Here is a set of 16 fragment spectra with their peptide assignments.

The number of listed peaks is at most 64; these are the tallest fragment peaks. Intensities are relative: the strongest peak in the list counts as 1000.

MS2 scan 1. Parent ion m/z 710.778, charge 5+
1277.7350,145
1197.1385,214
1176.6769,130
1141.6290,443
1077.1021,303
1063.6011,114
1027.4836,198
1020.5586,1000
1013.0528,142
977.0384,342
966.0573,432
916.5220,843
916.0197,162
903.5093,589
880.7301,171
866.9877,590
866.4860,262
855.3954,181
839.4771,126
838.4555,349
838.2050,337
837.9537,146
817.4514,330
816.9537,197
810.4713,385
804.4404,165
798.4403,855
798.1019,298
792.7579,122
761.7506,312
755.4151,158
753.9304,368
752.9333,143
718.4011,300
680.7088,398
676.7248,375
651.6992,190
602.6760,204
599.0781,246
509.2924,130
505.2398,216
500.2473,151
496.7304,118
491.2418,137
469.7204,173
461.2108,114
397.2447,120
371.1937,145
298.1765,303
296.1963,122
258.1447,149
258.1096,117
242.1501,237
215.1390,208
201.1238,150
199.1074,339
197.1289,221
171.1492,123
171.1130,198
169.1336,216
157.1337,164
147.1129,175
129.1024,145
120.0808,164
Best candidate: LDRDPSNGTALQEISFWLNLERALHRIQEK
Reliability: fairly high
Other candidates: none
From protein: Dynein heavy chain, cytoplasmic (LOC113503403, A0A7E5WLB6) | Order not fixed by the main ion series: L1-D4, P5-G8, T9-A10, L11-Q12, W17-L18, N19-E29
Ions assigned: 120.0808 [immonium F]; 129.1024 [y1-H2O]; 147.1129 [y1]; 201.1238 [a2]; 258.1447 [y2-H2O]; 371.1937 [LQE internal]; 469.7204 [b9-H2O^2]; 500.2473 [b4]; 505.2398 [b10-H2O^2]; 602.6760 [y14^3]; 651.6992 [y15^3]; 680.7088 [y16^3]; 718.4011 [y17^3]; 753.9304 [y12^2]; 855.3954 [b8]; 903.5093 [y14^2]; 977.0384 [y15^2]; 1020.5586 [y16^2]; 1027.4836 [b10]; 1077.1021 [y17^2]; 1141.6290 [y18^2]; 1197.1385 [y19-NH3^2]

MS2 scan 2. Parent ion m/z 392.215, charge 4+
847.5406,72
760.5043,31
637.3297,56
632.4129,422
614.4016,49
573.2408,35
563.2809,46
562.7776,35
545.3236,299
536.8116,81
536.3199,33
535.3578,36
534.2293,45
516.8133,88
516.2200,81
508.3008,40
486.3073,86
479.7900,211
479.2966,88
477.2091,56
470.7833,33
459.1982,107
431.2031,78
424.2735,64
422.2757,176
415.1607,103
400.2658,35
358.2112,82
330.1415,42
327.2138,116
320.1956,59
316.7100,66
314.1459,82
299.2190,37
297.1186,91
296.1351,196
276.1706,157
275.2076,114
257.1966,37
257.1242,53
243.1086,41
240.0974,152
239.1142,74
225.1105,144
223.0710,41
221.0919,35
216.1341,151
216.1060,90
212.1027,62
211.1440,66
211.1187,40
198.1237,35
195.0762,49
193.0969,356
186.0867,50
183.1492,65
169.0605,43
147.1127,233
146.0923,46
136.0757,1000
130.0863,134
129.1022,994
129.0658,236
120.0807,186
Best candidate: QQGYGGQSKPIFKK
Reliability: high
Other candidates: none
From protein: 60S ribosomal protein L44 (LOC113497181, A0A7E5VVU2) | Order not fixed by the main ion series: G6-Q7
Ions assigned: 120.0807 [immonium F]; 129.1022 [y1-H2O]; 130.0863 [y1-NH3]; 136.0757 [immonium Y]; 147.1127 [y1]; 183.1492 [PI-CO internal]; 186.0867 [QG internal]; 193.0969 [GY-CO internal]; 198.1237 [SK-H2O internal]; 211.1440 [PI internal]; 216.1341 [SK internal]; 221.0919 [GY internal]; 239.1142 [b2-H2O]; 240.0974 [b2-NH3]; 243.1086 [GGQ internal]; 257.1242 [b2]; 257.1966 [y2-H2O]; 275.2076 [y2]; 276.1706 [FK internal]; 296.1351 [b3-H2O]; 297.1186 [b3-NH3]; 314.1459 [b3]; 316.7100 [y5^2]; 330.1415 [GGQS internal]; 358.2112 [PIF internal]; 422.2757 [y3]; 424.2735 [y7^2]; 459.1982 [b4-H2O]; 477.2091 [b4]; 479.2966 [y8-H2O^2]; 479.7900 [y8-NH3^2]; 486.3073 [KPIF internal]; 508.3008 [y9-NH3^2]; 516.2200 [b5-H2O]; 516.8133 [y9^2]; 534.2293 [b5]; 535.3578 [y4]; 536.3199 [y10-H2O^2]; 536.8116 [y10-NH3^2]; 545.3236 [y10^2]; 573.2408 [b6-H2O]; 632.4129 [y5]; 760.5043 [y6]; 847.5406 [y7]

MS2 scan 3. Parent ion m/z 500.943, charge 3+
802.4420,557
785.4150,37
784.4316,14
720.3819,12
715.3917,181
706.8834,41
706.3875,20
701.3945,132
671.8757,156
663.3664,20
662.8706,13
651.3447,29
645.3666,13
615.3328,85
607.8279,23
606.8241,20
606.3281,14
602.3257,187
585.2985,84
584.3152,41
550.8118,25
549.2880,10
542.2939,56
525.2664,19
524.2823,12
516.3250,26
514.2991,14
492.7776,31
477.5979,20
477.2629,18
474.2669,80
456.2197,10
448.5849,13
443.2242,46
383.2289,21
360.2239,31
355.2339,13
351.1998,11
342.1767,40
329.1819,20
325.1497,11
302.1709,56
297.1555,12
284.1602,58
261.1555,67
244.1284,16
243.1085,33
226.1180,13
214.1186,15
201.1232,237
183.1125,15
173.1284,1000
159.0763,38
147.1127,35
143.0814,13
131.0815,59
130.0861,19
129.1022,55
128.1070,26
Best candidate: ASLERVEAENRVK
Reliability: high
Other candidates: none
From protein: Nucleoprotein TPR (LOC113495827, A0A7E5VQQ7) | Order not fixed by the main ion series: R5-E7, N10-V12
Ions assigned: 129.1022 [y1-H2O]; 130.0861 [y1-NH3]; 131.0815 [a2]; 147.1127 [y1]; 159.0763 [b2]; 477.2629 [y12^3]; 477.5979 [y12^3 13C]; 516.3250 [y4]; 542.2939 [y9-NH3^2]; 550.8118 [y9^2]; 606.3281 [y10-H2O^2]; 606.8241 [y10-NH3^2]; 615.3328 [y10^2]; 645.3666 [y5]; 662.8706 [y11-H2O^2]; 663.3664 [y11-NH3^2]; 671.8757 [y11^2]; 706.3875 [y12-H2O^2]; 706.8834 [y12-NH3^2]; 715.3917 [y12^2]; 785.4150 [b7]

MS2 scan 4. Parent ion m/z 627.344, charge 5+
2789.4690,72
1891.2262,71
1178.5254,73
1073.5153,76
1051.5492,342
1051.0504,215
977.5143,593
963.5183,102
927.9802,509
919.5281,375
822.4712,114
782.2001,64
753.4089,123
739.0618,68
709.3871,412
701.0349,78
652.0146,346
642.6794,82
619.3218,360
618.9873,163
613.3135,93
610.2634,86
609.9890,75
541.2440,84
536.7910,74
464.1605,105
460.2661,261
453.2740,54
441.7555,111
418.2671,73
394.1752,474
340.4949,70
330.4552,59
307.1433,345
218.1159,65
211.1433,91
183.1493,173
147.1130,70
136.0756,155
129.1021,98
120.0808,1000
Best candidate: KC[Carbamidomethyl]TLHLKPDERISFEVFLPIYQAISK
Reliability: fairly high
Other candidates: none
From protein: Myosin-2 essential light chain isoform X1 (LOC113506308, A0A7E5WVS6) | Order not fixed by the main ion series: K1-L6, K7-E15, Y21-Q22, A23-S25
Ions assigned: 120.0808 [immonium F]; 129.1021 [y1-H2O]; 136.0756 [immonium Y]; 147.1130 [y1]; 183.1493 [LP-CO internal]; 211.1433 [LP internal]; 418.2671 [y4]; 460.2661 [y8^2]; 618.9873 [b15^3]; 619.3218 [b15^3 13C]; 652.0146 [b16^3]; 701.0349 [b17^3]; 709.3871 [y6]; 753.4089 [b6]; 822.4712 [y7]; 919.5281 [y8]; 927.9802 [b15^2]; 977.5143 [b16^2]; 1051.0504 [b17^2]; 1051.5492 [b17^2 13C]

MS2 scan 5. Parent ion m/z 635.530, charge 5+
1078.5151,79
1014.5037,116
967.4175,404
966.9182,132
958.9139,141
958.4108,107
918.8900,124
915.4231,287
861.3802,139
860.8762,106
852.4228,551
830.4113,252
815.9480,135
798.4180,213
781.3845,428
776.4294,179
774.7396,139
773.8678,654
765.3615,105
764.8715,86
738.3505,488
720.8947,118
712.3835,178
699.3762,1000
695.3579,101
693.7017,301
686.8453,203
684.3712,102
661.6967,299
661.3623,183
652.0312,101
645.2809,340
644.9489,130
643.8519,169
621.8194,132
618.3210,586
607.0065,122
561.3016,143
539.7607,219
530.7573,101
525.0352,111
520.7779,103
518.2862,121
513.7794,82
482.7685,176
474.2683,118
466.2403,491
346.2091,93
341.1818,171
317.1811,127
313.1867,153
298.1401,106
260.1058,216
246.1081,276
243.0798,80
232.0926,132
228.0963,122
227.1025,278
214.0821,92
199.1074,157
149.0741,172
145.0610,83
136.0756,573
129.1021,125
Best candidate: RPPDARASIPPQHKPGLYNPEAYGSGAGAAK
Reliability: fairly high
Other candidates: none
From protein: Brahma-associated protein of 60 kDa isoform X1 (LOC113508807, A0A7E5X4V9) | Order not fixed by the main ion series: R1-D4, A5-I9, P10-Q12, P15-L17, P20-E21, G26-A27, G28-K31
Ions assigned: 129.1021 [y1-H2O]; 136.0756 [immonium Y]; 145.0610 [GS internal]; 199.1074 [PE-CO internal]; 227.1025 [PE internal]; 298.1401 [PEA internal]; 346.2091 [y4]; 466.2403 [b4]; 474.2683 [y6]; 482.7685 [b9^2]; 530.7573 [y12-H2O^2]; 539.7607 [y12^2]; 561.3016 [y7]; 607.0065 [b17^3]; 618.3210 [y8]; 643.8519 [b12^2]; 661.3623 [b18^3]; 661.6967 [b18^3 13C]; 699.3762 [b19^3]; 712.3835 [b13^2]; 774.7396 [b21^3]; 776.4294 [b14^2]; 781.3845 [y9]; 798.4180 [b22^3]; 815.9480 [b15-H2O^2]; 852.4228 [y10]; 1078.5151 [y12]

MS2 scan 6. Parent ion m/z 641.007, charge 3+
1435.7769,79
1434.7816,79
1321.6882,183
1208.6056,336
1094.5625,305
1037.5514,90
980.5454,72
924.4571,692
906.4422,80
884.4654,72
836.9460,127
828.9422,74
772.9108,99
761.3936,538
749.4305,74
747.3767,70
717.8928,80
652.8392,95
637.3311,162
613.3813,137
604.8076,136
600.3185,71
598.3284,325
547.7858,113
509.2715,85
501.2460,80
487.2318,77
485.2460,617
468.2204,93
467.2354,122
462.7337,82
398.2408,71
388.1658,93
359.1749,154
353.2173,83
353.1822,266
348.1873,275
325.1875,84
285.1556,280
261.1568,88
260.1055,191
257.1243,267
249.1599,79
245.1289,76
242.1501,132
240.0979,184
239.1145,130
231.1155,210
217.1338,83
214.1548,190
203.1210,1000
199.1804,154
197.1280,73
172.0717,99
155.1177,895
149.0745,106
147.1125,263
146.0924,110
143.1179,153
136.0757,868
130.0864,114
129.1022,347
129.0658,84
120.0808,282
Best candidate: VMQQLLNGLYYIHSNK
Reliability: high
Other candidates: none
From protein: Cyclin-dependent kinase 9 (LOC113505617, A0A7E5WUI6) | Order not fixed by the main ion series: V1-M2
Ions assigned: 129.1022 [y1-H2O]; 130.0864 [y1-NH3]; 136.0757 [immonium Y]; 147.1125 [y1]; 172.0717 [NG internal]; 203.1210 [a2]; 214.1548 [QL-CO internal]; 231.1155 [b2]; 242.1501 [QL internal]; 257.1243 [QQ internal]; 260.1055 [MQ internal]; 261.1568 [y2]; 285.1556 [LNG internal]; 348.1873 [y3]; 359.1749 [b3]; 388.1658 [MQQ internal]; 398.2408 [LLNG internal]; 462.7337 [y7^2]; 467.2354 [y4-H2O]; 468.2204 [y4-NH3]; 485.2460 [y4]; 487.2318 [b4]; 501.2460 [MQQL internal]; 547.7858 [y9^2]; 598.3284 [y5]; 600.3185 [b5]; 604.8076 [y10^2]; 652.8392 [y11-NH3^2]; 717.8928 [y12^2]; 761.3936 [y6]; 772.9108 [y13-H2O^2]; 836.9460 [y14-H2O^2]; 884.4654 [b8]; 906.4422 [y7-H2O]; 924.4571 [y7]; 1037.5514 [y8]; 1094.5625 [y9]; 1208.6056 [y10]; 1321.6882 [y11]; 1434.7816 [y12]; 1435.7769 [y12 13C]

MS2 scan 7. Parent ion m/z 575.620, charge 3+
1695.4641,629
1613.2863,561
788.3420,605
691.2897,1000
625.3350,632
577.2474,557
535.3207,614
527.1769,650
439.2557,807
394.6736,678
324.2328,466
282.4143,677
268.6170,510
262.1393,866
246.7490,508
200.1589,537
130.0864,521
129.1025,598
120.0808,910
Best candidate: WPILDIAAGPNAEDDK
Reliability: fairly high
Other candidates: none
From protein: La-related protein 1-like (LOC113508673, A0A7E5X2W4) | Order not fixed by the main ion series: W1-D5, I6-G9, A12-D14, D15-K16
Ions assigned: 129.1025 [y1-H2O]; 130.0864 [y1-NH3]; 262.1393 [y2]; 394.6736 [y7^2]; 439.2557 [PILD internal]; 577.2474 [y5]; 625.3350 [b5]; 691.2897 [y6]; 788.3420 [y7]

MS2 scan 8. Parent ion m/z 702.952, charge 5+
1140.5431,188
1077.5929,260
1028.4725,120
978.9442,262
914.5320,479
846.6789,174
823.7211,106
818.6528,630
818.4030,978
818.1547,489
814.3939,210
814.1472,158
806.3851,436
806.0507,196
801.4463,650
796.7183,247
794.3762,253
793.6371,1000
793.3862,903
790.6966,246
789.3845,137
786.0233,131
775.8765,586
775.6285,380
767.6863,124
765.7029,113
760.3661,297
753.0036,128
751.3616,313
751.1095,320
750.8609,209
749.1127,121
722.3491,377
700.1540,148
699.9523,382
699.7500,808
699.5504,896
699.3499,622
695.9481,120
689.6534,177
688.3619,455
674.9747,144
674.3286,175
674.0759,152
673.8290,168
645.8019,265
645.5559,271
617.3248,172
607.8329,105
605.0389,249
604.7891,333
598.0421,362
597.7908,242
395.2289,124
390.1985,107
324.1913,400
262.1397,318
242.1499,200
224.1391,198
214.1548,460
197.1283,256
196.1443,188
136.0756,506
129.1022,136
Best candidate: QLVAVNRWYSEGAYRC[Carbamidomethyl]SQAGHYLLANIQDK
Reliability: fairly high
Other candidates: none
From protein: E3 SUMO-protein ligase RanBP2-like (LOC113492734, A0A7E5VD10) | Order not fixed by the main ion series: Q1-L2, V3-Y9, S10-G20, N26-I27, D29-K30
Ions assigned: 129.1022 [y1-H2O]; 136.0756 [immonium Y]; 214.1548 [a2]; 224.1391 [b2-H2O]; 242.1499 [b2]; 262.1397 [y2]; 324.1913 [b3-NH3]; 390.1985 [y3]; 395.2289 [b4-NH3]; 607.8329 [y10^2]; 617.3248 [y5]; 688.3619 [y6]; 699.3499 [precursor-H2O^5]; 699.5504 [precursor-NH3^5]; 699.7500 [precursor-NH3^5 13C]; 699.9523 [precursor-NH3^5 13C2]; 700.1540 [precursor-NH3^5 13C3]; 794.3762 [y21^3]; 801.4463 [y7]; 914.5320 [y8]; 1077.5929 [y9]; 1140.5431 [b20-NH3^2]

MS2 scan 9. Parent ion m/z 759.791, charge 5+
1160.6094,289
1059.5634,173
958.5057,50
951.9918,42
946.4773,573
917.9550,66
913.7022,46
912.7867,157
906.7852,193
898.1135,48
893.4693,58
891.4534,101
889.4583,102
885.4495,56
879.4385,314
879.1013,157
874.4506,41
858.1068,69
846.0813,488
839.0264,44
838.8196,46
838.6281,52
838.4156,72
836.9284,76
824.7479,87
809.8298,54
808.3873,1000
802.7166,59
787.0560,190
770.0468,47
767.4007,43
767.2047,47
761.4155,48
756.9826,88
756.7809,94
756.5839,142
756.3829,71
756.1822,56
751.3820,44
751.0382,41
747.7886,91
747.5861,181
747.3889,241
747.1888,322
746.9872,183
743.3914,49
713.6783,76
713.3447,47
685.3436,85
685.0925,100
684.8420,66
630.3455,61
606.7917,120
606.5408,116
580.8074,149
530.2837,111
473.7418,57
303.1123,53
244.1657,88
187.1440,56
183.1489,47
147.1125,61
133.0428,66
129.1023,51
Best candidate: RHRNM[Oxidation]SVHLSPC[Carbamidomethyl]FRDVELGDIVTIGEC[Carbamidomethyl]RPLSK
Reliability: fairly high
Other candidates: none
From protein: Small ribosomal subunit protein uS17 (LOC113499276, A0A7E5W4F0) | Order not fixed by the main ion series: R1-E17, E26-S31
Ions assigned: 129.1023 [y1-H2O]; 133.0428 [immonium C(cam)]; 147.1125 [y1]; 473.7418 [y8^2]; 530.2837 [y9^2]; 580.8074 [y10^2]; 630.3455 [y11^2]; 713.3447 [b17^3]; 713.6783 [b17^3 13C]; 743.3914 [y6-NH3]; 746.9872 [precursor-CH4SO^5]; 747.1888 [precursor-CH4SO^5 13C]; 747.3889 [precursor-CH4SO^5 13C2]; 747.5861 [precursor-CH4SO^5 13C3]; 751.0382 [b18^3]; 756.1822 [precursor-H2O^5]; 756.3829 [precursor-NH3^5]; 756.5839 [precursor-NH3^5 13C]; 756.7809 [precursor-NH3^5 13C2]; 756.9826 [precursor-NH3^5 13C3]; 770.0468 [b19^3]; 808.3873 [b20^3]; 846.0813 [b21^3]; 879.1013 [b22^3]; 879.4385 [b7-H2O]; 889.4583 [y7]; 912.7867 [b23^3]; 946.4773 [y8]; 1059.5634 [y9]; 1160.6094 [y10]

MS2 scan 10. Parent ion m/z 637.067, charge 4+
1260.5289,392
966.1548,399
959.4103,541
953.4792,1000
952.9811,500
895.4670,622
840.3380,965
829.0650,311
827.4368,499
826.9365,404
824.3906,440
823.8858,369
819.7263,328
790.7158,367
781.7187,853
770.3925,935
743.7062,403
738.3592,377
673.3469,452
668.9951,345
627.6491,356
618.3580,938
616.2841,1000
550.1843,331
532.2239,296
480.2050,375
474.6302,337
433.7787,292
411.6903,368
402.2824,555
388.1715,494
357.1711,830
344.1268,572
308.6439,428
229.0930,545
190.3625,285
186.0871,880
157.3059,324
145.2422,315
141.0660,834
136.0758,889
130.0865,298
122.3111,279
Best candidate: ANNNNIDHLLERGSDYTSEVRK
Reliability: fairly high
Other candidates: none
From protein: Synaptic vesicle membrane protein VAT-1 homolog-like isoform X1 (LOC113503902, A0A7E5WMD6) | Order not fixed by the main ion series: A1-N2, L10-T17, S18-E19, V20-K22
Ions assigned: 130.0865 [y1-NH3]; 136.0758 [immonium Y]; 186.0871 [b2]; 402.2824 [y3]; 616.2841 [b11-NH3^2]; 618.3580 [y5]; 673.3469 [y17^3]; 770.3925 [y13^2]; 823.8858 [b15-NH3^2]; 824.3906 [b15-NH3^2 13C]; 826.9365 [y14^2]; 827.4368 [y14^2 13C]; 895.4670 [y15^2]; 952.9811 [y16^2]; 953.4792 [y16^2 13C]

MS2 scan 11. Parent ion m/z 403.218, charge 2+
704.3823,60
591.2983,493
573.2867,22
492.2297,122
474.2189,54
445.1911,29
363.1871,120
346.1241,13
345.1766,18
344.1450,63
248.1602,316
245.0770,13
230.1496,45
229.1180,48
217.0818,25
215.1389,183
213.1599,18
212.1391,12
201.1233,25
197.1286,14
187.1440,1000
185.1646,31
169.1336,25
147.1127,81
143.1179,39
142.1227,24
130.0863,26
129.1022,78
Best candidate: TLVEDTK
Reliability: high
Other candidates: none
From protein: Talin-1 isoform X1 (LOC113499982, A0A7E5W6Y1) | Order not fixed by the main ion series: none
Ions assigned: 129.1022 [y1-H2O]; 130.0863 [y1-NH3]; 147.1127 [y1]; 185.1646 [LV-CO internal]; 187.1440 [a2]; 197.1286 [b2-H2O]; 201.1233 [VE-CO internal]; 213.1599 [LV internal]; 215.1389 [b2]; 217.0818 [DT internal]; 229.1180 [VE internal]; 230.1496 [y2-H2O]; 245.0770 [ED internal]; 248.1602 [y2]; 344.1450 [VED internal]; 345.1766 [y3-H2O]; 346.1241 [EDT internal]; 363.1871 [y3]; 445.1911 [VEDT internal]; 474.2189 [y4-H2O]; 492.2297 [y4]; 573.2867 [y5-H2O]; 591.2983 [y5]; 704.3823 [y6]

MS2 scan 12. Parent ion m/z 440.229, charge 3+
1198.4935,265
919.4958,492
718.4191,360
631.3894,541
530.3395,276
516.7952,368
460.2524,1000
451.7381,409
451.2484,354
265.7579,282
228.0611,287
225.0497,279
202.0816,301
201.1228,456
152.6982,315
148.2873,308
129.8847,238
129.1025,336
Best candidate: NGDLSNSTNLRK
Reliability: fairly high
Other candidates: none
From protein: Ganglioside-induced differentiation-associated protein 1 (LOC113495756, A0A7E5VQA3) | Order not fixed by the main ion series: N1-D3, S5-N6, N9-K12
Ions assigned: 129.1025 [y1-H2O]; 201.1228 [LS internal]; 202.0816 [SN internal]; 451.2484 [y8-H2O^2]; 451.7381 [y8-NH3^2]; 460.2524 [y8^2]; 516.7952 [y9^2]; 530.3395 [y4]; 631.3894 [y5]; 718.4191 [y6]; 919.4958 [y8]

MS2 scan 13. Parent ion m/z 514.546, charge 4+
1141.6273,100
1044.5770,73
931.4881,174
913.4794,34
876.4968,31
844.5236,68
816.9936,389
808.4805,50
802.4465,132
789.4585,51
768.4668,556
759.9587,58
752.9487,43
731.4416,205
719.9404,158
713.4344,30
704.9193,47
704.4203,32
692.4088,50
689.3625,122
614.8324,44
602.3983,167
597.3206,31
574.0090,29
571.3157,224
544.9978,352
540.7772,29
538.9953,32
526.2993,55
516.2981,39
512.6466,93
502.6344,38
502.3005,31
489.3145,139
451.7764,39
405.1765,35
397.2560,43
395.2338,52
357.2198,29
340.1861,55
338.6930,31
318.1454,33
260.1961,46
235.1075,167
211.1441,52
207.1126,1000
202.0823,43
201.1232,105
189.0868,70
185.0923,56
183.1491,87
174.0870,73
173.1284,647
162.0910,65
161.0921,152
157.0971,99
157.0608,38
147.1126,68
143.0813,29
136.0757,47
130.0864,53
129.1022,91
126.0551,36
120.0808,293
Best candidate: SFTSPPPREVLLEISRVK
Reliability: high
Other candidates: none
From protein: Transcription initiation factor TFIID subunit 9 (LOC113503672, A0A7E5WMD9) | Order not fixed by the main ion series: S1-F2, P7-L11, S15-V17
Ions assigned: 120.0808 [immonium F]; 129.1022 [y1-H2O]; 130.0864 [y1-NH3]; 147.1126 [y1]; 157.0971 [SP-CO internal]; 161.0921 [TS-CO internal]; 173.1284 [IS-CO internal]; 185.0923 [SP internal]; 189.0868 [TS internal]; 201.1232 [IS internal]; 207.1126 [a2]; 235.1075 [b2]; 318.1454 [b3-H2O]; 357.2198 [y6-H2O^2]; 405.1765 [b4-H2O]; 489.3145 [y4]; 512.6466 [y13^3]; 540.7772 [b10-H2O^2]; 544.9978 [y14^3]; 574.0090 [y15^3]; 597.3206 [b11-H2O^2]; 602.3983 [y5]; 692.4088 [PPREVL internal]; 713.4344 [y6-H2O]; 719.9404 [y12^2]; 731.4416 [y6]; 759.9587 [y13-NH3^2]; 768.4668 [y13^2]; 808.4805 [y14-NH3^2]; 816.9936 [y14^2]; 844.5236 [y7]

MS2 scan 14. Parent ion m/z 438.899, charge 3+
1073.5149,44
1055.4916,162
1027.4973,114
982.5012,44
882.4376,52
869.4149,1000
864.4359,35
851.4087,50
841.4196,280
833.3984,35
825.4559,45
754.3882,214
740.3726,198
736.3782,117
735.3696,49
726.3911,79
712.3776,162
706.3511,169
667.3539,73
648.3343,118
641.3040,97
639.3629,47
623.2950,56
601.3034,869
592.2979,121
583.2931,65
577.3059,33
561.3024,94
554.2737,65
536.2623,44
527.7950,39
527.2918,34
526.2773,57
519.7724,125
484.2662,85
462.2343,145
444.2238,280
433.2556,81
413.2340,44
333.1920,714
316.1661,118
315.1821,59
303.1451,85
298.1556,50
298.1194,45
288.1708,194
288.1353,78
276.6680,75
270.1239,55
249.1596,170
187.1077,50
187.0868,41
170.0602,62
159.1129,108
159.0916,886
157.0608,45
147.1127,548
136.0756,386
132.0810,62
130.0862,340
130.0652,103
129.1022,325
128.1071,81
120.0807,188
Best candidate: LYRFSSVEWK
Reliability: high
Other candidates: none
From protein: E3 SUMO-protein ligase RanBP2-like (LOC113492734, A0A7E5VD10) | Order not fixed by the main ion series: none
Ions assigned: 120.0807 [immonium F]; 129.1022 [y1-H2O]; 130.0862 [y1-NH3]; 136.0756 [immonium Y]; 147.1127 [y1]; 159.0916 [immonium W]; 159.1129 [SV-CO internal]; 187.1077 [SV internal]; 249.1596 [a2]; 315.1821 [y2-H2O]; 316.1661 [y2-NH3]; 333.1920 [y2]; 433.2556 [b3]; 444.2238 [y3-H2O]; 462.2343 [y3]; 519.7724 [y8^2]; 554.2737 [YRFS internal]; 561.3024 [y4]; 592.2979 [y9-H2O^2]; 601.3034 [y9^2]; 639.3629 [a5]; 648.3343 [y5]; 667.3539 [b5]; 726.3911 [a6]; 735.3696 [y6]; 736.3782 [b6-H2O]; 754.3882 [b6]; 882.4376 [y7]; 982.5012 [b8]

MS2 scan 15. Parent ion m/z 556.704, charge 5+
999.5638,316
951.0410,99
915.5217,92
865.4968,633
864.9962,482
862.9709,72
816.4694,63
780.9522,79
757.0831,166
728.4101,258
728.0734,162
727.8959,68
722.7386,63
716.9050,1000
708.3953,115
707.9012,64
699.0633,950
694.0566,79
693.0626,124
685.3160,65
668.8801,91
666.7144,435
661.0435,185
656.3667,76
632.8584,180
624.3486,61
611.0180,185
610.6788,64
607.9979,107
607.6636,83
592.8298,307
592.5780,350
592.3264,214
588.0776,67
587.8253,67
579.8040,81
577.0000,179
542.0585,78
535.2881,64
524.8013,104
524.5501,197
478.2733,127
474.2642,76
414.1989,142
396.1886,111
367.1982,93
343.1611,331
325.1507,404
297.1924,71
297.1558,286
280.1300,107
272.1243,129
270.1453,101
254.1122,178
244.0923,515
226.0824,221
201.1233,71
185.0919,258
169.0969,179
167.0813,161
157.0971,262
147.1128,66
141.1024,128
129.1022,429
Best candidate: ENVAPSSPPATPAKPAPAPERRPADKK
Reliability: high
Other candidates: none
From protein: Ankyrin repeat domain-containing protein 17 isoform X1 (LOC113496677, A0A7E5VUF2) | Order not fixed by the main ion series: E1-N2, P15-A16, P17-P19, E20-K26
Ions assigned: 129.1022 [y1-H2O]; 141.1024 [AP-CO internal]; 147.1128 [y1]; 157.0971 [PS-CO internal]; 167.0813 [PS-H2O internal]; 169.0969 [AP internal]; 185.0919 [PS internal]; 226.0824 [b2-H2O]; 244.0923 [b2]; 254.1122 [PSS-H2O internal]; 270.1453 [PAT internal]; 272.1243 [PSS internal]; 297.1924 [PAK internal]; 325.1507 [b3-H2O]; 343.1611 [b3]; 367.1982 [PPAT internal]; 396.1886 [b4-H2O]; 414.1989 [b4]; 478.2733 [y13^3]; 535.2881 [PPATPA internal]; 577.0000 [y16^3]; 610.6788 [y17^3]; 624.3486 [y11-NH3^2]; 632.8584 [y11^2]; 666.7144 [y19^3]; 685.3160 [b7]; 699.0633 [y20^3]; 707.9012 [y13-H2O^2]; 708.3953 [y13-NH3^2]; 716.9050 [y13^2]; 728.0734 [y21^3]; 728.4101 [y21^3 13C]; 757.0831 [y22^3]; 780.9522 [y14^2]; 816.4694 [y15^2]; 864.9962 [y16^2]; 865.4968 [y16^2 13C]; 915.5217 [y17^2]; 951.0410 [y18^2]; 999.5638 [y8]

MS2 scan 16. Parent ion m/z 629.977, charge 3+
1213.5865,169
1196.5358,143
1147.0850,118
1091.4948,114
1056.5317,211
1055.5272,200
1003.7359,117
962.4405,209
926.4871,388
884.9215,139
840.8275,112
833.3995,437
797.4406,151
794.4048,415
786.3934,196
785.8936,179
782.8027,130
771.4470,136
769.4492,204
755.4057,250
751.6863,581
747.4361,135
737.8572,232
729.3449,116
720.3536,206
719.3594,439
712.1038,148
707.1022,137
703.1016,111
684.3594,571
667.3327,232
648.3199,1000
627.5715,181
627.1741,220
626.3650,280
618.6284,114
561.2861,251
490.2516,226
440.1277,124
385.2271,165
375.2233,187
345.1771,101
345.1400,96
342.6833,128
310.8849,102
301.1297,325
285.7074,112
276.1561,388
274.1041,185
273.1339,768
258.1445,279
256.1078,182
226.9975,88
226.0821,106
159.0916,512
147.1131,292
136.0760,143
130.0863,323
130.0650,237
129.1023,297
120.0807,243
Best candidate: NWIRNIEENASADVEK
Reliability: high
Other candidates: none
From protein: Ras-related protein Rab-8A isoform X1 (LOC113505027, A0A7E5WT58) | Order not fixed by the main ion series: N1-W2, R4-N5
Ions assigned: 129.1023 [y1-H2O]; 130.0863 [y1-NH3]; 147.1131 [y1]; 159.0916 [immonium W]; 258.1445 [y2-H2O]; 273.1339 [a2]; 274.1041 [SAD internal]; 276.1561 [y2]; 301.1297 [b2]; 342.6833 [b5^2]; 345.1400 [ASAD internal]; 375.2233 [y3]; 490.2516 [y4]; 561.2861 [y5]; 648.3199 [y6]; 667.3327 [b5-NH3]; 684.3594 [b5]; 719.3594 [y7]; 729.3449 [y13-NH3^2]; 737.8572 [y13^2]; 769.4492 [a6]; 785.8936 [y14-NH3^2]; 786.3934 [y14-NH3^2 13C]; 794.4048 [y14^2]; 797.4406 [b6]; 833.3995 [y8]; 926.4871 [b7]; 962.4405 [y9]; 1055.5272 [b8]; 1056.5317 [b8 13C]; 1091.4948 [y10]

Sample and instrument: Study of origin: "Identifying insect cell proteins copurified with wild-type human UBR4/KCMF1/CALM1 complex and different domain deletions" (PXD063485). Species: Trichoplusia ni. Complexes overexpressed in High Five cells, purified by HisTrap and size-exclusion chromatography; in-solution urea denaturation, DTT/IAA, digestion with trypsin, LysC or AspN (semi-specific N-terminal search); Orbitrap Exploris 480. Recorded for this sample: strain: High Five cells; material: purified recombinant human UBR4/KCMF1/CALM1 complex with copurified insect proteins; extract: HisTrap affinity and size-exclusion purification. Peptides were generated by digestion with trypsin. Acquisition: HCD on Orbitrap Exploris 480.